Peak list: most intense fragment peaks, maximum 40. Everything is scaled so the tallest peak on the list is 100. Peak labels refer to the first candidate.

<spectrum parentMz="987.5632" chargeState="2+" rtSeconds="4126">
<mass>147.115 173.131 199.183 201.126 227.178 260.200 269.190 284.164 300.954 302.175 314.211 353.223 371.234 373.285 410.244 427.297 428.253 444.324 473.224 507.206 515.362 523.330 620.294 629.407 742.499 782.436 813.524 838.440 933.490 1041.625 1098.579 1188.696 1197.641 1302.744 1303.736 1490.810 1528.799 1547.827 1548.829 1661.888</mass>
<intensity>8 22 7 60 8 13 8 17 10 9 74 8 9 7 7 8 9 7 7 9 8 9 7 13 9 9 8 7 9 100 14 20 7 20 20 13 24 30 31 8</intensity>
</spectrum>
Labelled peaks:
ion	m/z
y1	147.115
y2	260.200
y3	373.285
y4	444.324
y5	515.362
y6	629.407
y8	813.524
y10	1041.625
y11	1188.696
y12	1302.744
y14	1490.810
y15	1547.827
b2	201.126
b3	314.211
b4	427.297
b9	933.490
b6-H2O	523.330
a2	173.131
internal II-CO	199.183
internal II	227.178
y12 iso1	1303.736
y15 iso1	1548.829
Assignment: SIILGGMNFPMALNAAILK - 0.99
Formula: C90H152N22O23S2 | Monoisotopic mass: 1973.0842 Da | Precursor mass error: +14.0 ppm | Bond coverage: 14 of 18 | Protein match: PTS fructose transporter subunit IIA (KII88_07925, A0AB35G0X1) | Position in protein: 90-108 | Species: Leuconostoc gelidum

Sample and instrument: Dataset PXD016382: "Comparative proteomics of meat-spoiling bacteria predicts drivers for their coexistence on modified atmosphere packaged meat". Experimental condition: material: bacterial cells; medium: meat simulation medium; time: exponential growth phase. Digestion was done with trypsin. Data were collected with HCD fragmentation on Q Exactive HF-X.